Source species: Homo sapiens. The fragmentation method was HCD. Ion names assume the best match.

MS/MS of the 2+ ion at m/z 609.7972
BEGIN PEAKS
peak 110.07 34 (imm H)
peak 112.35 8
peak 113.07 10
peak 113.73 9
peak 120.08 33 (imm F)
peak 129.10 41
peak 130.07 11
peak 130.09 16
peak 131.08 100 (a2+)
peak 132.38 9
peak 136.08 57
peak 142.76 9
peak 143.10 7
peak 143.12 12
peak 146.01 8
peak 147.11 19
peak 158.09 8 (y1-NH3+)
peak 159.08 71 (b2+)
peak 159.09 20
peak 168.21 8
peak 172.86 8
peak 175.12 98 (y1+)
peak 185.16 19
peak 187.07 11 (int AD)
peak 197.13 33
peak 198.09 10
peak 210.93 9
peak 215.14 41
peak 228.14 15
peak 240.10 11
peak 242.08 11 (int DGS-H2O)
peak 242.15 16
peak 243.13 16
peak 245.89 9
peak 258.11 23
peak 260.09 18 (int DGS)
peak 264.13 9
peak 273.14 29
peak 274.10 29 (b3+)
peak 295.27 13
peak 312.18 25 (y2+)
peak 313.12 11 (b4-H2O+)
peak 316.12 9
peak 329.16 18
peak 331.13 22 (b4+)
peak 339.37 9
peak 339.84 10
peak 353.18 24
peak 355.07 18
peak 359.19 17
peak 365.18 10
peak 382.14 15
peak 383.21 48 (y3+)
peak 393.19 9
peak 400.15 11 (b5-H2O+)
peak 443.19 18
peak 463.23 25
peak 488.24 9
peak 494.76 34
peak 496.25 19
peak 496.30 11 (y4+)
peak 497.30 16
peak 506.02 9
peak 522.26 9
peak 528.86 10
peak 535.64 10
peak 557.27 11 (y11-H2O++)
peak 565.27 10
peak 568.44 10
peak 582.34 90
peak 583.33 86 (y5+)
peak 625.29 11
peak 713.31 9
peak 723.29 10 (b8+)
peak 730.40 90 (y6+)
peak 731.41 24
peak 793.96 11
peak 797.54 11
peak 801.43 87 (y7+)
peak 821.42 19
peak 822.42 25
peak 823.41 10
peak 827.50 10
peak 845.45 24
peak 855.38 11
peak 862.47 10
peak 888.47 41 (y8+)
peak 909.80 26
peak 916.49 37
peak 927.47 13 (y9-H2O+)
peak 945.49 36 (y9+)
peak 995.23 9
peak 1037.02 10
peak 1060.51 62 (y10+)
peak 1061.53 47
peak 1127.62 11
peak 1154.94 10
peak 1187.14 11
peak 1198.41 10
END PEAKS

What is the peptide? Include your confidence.
SADGSAFSLAHR - 99%

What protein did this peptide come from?
1-phosphatidylinositol 4,5-bisphosphate phosphodiesterase delta-1 (PLCD1, P51178), residues 281 to 292.

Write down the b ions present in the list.
b2, b3, b4 and b8.